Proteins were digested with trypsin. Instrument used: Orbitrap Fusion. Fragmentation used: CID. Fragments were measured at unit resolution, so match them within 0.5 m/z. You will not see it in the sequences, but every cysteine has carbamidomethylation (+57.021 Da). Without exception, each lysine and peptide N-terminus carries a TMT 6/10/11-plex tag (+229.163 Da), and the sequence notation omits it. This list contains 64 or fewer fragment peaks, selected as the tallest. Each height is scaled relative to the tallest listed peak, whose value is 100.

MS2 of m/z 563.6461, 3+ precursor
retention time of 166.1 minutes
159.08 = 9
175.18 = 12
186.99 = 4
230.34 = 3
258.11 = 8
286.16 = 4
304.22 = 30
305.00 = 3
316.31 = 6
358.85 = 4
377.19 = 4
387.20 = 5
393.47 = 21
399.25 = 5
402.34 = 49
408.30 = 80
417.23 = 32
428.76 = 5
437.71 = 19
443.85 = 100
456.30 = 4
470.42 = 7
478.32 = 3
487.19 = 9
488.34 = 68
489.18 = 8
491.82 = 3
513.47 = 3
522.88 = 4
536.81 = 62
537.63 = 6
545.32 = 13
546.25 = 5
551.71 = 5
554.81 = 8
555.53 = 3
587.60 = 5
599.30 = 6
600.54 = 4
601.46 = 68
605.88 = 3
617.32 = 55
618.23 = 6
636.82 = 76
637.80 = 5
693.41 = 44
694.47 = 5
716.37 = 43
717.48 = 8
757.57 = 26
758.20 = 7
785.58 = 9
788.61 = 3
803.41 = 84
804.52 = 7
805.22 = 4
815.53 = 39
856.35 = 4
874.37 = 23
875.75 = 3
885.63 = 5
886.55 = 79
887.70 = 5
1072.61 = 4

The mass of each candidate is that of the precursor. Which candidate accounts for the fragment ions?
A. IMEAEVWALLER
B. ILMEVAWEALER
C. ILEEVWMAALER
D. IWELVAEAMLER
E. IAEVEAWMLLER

Final answer: B, ILMEVAWEALER.

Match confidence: 0.99
Fragment ions: 175.18 y1, 304.22 y2, 417.23 y3, 488.34 y4, 617.32 y5, 803.41 y6, 402.34 y6^2, 874.37 y7, 437.71 y7^2, 487.19 y8^2, 551.71 y9^2, 456.30 b2, 716.37 b4, 815.53 b5, 408.30 b5^2, 886.55 b6, 443.85 b6^2, 1072.61 b7, 536.81 b7^2, 601.46 b8^2, 636.82 b9^2, 693.41 b10^2, 286.16 y2-H2O, 399.25 y3-H2O, 599.30 y5-H2O, 393.47 y6-H2O^2, 428.76 y7-H2O^2, 159.08 immonium W, 489.18 y4 M+1, 618.23 y5 M+1, 717.48 b4 M+1, 804.52 y6 M+1, 887.70 b6 M+1